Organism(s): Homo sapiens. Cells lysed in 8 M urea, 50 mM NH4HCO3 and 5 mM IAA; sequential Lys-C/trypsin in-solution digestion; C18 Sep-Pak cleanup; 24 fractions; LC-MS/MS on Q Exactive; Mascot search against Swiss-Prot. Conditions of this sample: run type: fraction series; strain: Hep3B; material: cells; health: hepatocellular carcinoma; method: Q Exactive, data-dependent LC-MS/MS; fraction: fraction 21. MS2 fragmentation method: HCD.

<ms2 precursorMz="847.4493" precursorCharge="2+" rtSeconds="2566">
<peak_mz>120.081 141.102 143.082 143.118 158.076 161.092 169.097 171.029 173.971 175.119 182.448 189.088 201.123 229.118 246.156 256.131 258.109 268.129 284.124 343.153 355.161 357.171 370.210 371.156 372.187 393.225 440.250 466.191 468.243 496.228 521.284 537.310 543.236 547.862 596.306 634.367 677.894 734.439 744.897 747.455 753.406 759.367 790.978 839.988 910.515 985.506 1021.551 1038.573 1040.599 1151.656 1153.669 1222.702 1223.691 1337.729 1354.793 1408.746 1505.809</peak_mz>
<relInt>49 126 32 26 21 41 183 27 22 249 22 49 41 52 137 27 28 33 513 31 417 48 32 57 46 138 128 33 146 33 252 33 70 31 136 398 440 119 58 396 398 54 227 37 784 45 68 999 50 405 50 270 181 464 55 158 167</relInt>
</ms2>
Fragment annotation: 175.12 (y1), 246.16 (y2), 393.23 (y3), 521.28 (y4), 634.37 (y5), 747.46 (y6), 910.52 (y7), 1038.57 (y8), 1151.66 (y9), 1222.70 (y10), 1337.73 (y11), 1408.75 (y12), 1505.81 (y13), 753.41 (y13²⁺), 189.09 (b2), 543.24 (b6), 1021.55 (y8-NH3), 744.90 (y13-NH3²⁺), 268.13 (b3-H2O), 161.09 (a2), 141.10 (int. PA-CO), 169.10 (int. PA), 256.13 (int. SPA), 258.11 (int. ADA), 284.12 (int. PAD), 355.16 (int. PADA), 371.16 (int. SPAD), 468.24 (int. PADAL), 596.31 (int. PADALQ), 120.08 (immonium F)
Peptide call: TSPADALQYLLQFAR, probability 0.99
PTMs: none
Theoretical neutral mass: 1692.8835 Da
Bond coverage: 13 of 14
From protein: Integrator complex subunit 4 (INTS4, Q96HW7)
Protein positions: 47-61